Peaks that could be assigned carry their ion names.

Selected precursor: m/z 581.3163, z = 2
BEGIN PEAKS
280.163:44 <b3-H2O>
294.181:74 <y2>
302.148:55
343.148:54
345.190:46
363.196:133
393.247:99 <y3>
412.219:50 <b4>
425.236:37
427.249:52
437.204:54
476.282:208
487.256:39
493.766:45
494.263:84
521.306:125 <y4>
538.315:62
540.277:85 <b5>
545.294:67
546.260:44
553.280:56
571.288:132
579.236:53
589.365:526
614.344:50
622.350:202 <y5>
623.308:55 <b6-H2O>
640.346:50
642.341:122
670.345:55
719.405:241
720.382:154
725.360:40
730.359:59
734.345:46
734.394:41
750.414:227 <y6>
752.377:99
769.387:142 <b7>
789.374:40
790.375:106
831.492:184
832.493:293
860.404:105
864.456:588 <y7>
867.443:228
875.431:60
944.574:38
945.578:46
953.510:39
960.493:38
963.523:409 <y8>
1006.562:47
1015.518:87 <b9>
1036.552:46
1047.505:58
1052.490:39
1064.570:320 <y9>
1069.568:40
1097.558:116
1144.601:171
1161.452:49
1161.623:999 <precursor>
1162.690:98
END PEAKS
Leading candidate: PTVNQTQVFK (prob. 0.99)
Mods: none | Bond coverage: 9 of 9 | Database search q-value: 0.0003 | Protein: ATP-dependent DNA/RNA helicase DHX36 (Dhx36, Q8VHK9) | Location: 522-531 | Neutral mass: 1160.618 Da | Order not shown by the fragments: none

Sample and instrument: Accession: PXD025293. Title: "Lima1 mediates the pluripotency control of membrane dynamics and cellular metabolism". The sample under study is from Mus musculus. Digest: trypsin. Instrument | timsTOF Pro. Fragment m/z values are singly charged equivalents where a charge could be assigned, and as recorded otherwise.